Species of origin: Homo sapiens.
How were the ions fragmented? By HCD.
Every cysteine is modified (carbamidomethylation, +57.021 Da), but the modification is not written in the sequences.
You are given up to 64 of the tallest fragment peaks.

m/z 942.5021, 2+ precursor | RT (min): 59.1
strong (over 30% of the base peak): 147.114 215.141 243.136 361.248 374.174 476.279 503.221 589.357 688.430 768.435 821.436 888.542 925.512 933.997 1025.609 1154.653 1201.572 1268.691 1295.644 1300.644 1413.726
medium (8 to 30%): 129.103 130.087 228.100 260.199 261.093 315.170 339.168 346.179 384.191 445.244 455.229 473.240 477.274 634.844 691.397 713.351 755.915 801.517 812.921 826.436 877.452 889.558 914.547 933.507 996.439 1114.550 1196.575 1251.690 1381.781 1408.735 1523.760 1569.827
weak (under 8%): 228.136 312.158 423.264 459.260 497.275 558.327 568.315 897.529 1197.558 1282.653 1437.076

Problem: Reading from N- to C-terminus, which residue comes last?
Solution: That is lysine (K).

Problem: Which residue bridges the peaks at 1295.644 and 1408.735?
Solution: The residue mass of leucine or isoleucine (L/I) is 113.084, which matches the gap of 113.091.

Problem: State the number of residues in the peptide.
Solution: Its length is 16 residues.

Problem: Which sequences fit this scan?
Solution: LEMELNEHSLVIDTLK (prob. 99%)

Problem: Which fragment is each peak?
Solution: 129.103 [y1-H2O]; 130.087 [y1-NH3]; 147.114 [y1]; 215.141 [a2]; 228.136 [int(LN)]; 243.136 [b2]; 260.199 [y2]; 261.093 [int(EM)]; 346.179 [a3]; 361.248 [y3]; 374.174 [b3]; 476.279 [y4]; 503.221 [b4]; 589.357 [y5]; 634.844 [y11(2+)]; 688.430 [y6]; 691.397 [y12(2+)]; 755.915 [y13(2+)]; 801.517 [y7]; 812.921 [y14-NH3(2+)]; 821.436 [y14(2+)]; 877.452 [y15-NH3(2+)]; 888.542 [y8]; 933.507 [p-H2O(2+)]; 933.997 [p-NH3(2+)]; 1025.609 [y9]; 1154.653 [y10]; 1196.575 [b10]; 1268.691 [y11]; 1295.644 [b11]; 1381.781 [y12]; 1408.735 [b12]; 1523.760 [b13]

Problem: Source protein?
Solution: Prefoldin subunit 2 (PFDN2, Q9UHV9), residues 47 to 62.

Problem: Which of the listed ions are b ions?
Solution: b2, b3, b4, b10, b11, b12 and b13.

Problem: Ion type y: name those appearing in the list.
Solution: y1, y2, y3, y4, y5, y6, y7, y8, y9, y10, y11, y12, y13 and y14.